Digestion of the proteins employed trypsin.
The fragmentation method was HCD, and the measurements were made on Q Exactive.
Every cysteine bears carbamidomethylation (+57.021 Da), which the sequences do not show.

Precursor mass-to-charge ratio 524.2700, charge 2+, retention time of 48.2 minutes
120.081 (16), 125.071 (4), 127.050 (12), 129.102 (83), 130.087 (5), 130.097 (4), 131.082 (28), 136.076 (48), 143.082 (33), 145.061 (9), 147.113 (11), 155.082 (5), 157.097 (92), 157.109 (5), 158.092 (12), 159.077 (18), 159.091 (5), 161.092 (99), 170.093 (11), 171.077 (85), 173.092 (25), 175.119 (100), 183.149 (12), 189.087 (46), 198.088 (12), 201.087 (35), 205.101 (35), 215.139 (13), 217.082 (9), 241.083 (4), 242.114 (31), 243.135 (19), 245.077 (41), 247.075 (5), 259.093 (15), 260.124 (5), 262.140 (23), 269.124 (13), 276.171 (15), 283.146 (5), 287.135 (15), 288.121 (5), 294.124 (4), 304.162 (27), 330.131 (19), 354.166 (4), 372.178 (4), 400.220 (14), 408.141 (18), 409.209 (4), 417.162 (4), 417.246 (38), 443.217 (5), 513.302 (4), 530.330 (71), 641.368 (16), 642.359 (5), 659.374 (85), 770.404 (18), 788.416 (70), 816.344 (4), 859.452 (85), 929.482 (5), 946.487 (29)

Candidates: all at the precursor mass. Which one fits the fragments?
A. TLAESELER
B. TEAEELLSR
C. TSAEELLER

C, i.e. TSAEELLER.

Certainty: 99%
Annotated peaks: {"int. SA-28": 131.082, "y1-18": 157.109, "y1-17": 158.092, "int. SA": 159.077, "a2": 161.092, "b2-18": 171.077, "int. AE-28": 173.092, "y1": 175.119, "b2": 189.087, "int. AE": 201.087, "int. EL-28": 215.139, "int. EE-18": 241.083, "b3-18": 242.114, "int. EL": 243.135, "int. EE": 259.093, "b3": 260.124, "y2-17": 287.135, "int. SAE": 288.121, "y2": 304.162, "int. AEE": 330.131, "int. EEL-18": 354.166, "int. EEL": 372.178, "y3-17": 400.220, "int. SAEE": 417.162, "y3": 417.246, "int. AEEL": 443.217, "y4-17": 513.302, "y4": 530.330, "y5-18": 641.368, "y5": 659.374, "y6-18": 770.404, "y6": 788.416, "y7": 859.452, "y8": 946.487}